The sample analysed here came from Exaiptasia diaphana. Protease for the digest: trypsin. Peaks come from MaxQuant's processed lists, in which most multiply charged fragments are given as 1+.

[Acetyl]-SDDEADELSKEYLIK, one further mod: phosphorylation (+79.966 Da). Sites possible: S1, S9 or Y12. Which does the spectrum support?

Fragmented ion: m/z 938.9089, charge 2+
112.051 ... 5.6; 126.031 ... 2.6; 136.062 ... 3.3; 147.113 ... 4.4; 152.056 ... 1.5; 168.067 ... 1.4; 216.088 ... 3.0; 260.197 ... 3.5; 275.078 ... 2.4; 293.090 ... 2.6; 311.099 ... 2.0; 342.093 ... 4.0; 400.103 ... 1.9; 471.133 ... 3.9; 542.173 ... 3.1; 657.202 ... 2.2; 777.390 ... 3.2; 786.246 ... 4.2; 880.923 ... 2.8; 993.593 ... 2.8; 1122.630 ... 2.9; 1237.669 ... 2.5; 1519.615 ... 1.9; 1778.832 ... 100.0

Judged by y8 at 993.593, y9 at 1122.630 and y10 at 1237.669, the fit is to S1 and not to S9. Evidence: y8 at 993.593, y9 at 1122.630 and y10 at 1237.669. Fits S1. Does not fit Y12. [Acetyl]-S[Phospho]DDEADELSKEYLIK, with S1 as the site.

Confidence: high
Fragment annotation: 147.11 -> y1, 260.20 -> y2, 342.09 -> b3-98, 471.13 -> b4-98, 542.17 -> b5-98, 657.20 -> b6-98, 786.25 -> b7-98, 993.59 -> y8, 1122.63 -> y9, 1237.67 -> y10